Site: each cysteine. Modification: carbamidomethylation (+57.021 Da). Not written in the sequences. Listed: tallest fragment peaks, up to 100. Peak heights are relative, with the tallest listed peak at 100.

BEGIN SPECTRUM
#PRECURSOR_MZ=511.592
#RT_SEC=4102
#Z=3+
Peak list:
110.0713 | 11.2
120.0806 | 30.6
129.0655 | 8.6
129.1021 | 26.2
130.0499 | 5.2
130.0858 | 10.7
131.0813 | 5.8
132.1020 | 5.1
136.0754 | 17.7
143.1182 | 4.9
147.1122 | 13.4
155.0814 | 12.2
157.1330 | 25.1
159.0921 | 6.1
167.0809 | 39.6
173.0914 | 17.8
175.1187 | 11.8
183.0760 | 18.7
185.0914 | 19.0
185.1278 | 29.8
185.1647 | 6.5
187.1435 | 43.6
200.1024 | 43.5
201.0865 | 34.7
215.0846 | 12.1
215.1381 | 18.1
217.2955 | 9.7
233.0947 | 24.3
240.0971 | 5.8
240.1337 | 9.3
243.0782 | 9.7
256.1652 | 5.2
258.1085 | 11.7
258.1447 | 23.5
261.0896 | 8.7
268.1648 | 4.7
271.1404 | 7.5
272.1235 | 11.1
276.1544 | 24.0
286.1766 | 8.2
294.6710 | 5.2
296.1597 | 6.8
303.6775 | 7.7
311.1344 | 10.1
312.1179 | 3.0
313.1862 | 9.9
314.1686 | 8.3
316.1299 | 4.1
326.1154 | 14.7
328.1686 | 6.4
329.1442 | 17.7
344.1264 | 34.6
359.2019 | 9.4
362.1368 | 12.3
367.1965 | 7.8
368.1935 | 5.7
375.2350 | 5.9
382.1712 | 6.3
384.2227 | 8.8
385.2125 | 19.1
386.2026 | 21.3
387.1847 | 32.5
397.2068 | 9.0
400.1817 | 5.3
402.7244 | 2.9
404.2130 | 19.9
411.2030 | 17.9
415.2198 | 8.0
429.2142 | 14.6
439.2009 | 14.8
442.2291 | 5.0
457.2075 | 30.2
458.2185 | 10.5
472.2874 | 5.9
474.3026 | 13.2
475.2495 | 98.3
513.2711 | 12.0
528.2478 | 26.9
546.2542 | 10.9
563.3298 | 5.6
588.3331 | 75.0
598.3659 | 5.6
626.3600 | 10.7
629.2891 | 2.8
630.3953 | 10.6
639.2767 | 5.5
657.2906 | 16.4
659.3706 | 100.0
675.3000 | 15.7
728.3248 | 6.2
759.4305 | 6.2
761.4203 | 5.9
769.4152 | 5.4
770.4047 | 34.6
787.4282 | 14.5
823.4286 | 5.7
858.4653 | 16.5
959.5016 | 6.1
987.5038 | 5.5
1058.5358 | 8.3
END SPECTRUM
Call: EMTLAEAQALAQEK
Probability: 0.99
Calculated mass: 1531.7552 Da
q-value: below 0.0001
Protein match: Lysine--tRNA ligase (lysS, Q8DUW8)
Observed mass: 1531.754 Da
Order not shown by the fragments: E1-M2, L4-A5
Explained peaks: 147.1122 -> y1; 276.1544 -> y2; 404.2130 -> y3; 475.2495 -> y4; 588.3331 -> y5; 294.6710 -> y5++; 659.3706 -> y6; 787.4282 -> y7; 858.4653 -> y8; 987.5038 -> y9; 261.0896 -> b2; 362.1368 -> b3; 546.2542 -> b5; 675.3000 -> b6; 129.1021 -> y1-H2O; 130.0858 -> y1-NH3; 258.1447 -> y2-H2O; 386.2026 -> y3-H2O; 387.1847 -> y3-NH3; 458.2185 -> y4-NH3; 769.4152 -> y7-H2O; 770.4047 -> y7-NH3; 385.2125 -> y7-H2O++; 243.0782 -> b2-H2O; 344.1264 -> b3-H2O; 457.2075 -> b4-H2O; 528.2478 -> b5-H2O; 657.2906 -> b6-H2O; 728.3248 -> b7-H2O; 233.0947 -> a2; 157.1330 -> internal LA-CO; 173.0914 -> internal AE-CO; 183.0760 -> internal AE-H2O; 185.1278 -> internal LA; 187.1435 -> internal TL-CO; 200.1024 -> internal AQ; 201.0865 -> internal AE; 215.1381 -> internal TL; 240.0971 -> internal QE-H2O; 256.1652 -> internal ALA; 258.1085 -> internal QE; 268.1648 -> internal TLA-H2O; 271.1404 -> internal AQA; 272.1235 -> internal AEA; 286.1766 -> internal TLA; 296.1597 -> internal LAE-H2O; 311.1344 -> internal EAQ-H2O; 313.1862 -> internal QAL; 314.1686 -> internal LAE; 329.1442 -> internal EAQ; 384.2227 -> internal AQAL; 400.1817 -> internal AEAQ; 415.2198 -> internal TLAE; 442.2291 -> internal LAQE

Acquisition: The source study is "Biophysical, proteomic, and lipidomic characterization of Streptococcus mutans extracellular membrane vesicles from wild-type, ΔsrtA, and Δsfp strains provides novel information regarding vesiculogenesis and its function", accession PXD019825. Sample from Streptococcus mutans serotype C. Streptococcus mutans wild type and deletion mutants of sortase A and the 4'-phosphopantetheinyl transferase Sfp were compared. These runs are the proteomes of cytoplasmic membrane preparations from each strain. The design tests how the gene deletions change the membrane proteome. Sample details: material: cytoplasmic membrane; medium: Terleckyj defined medium; genotype: wild type. Peptides were produced with trypsin as the protease. MS instrument: Q Exactive HF.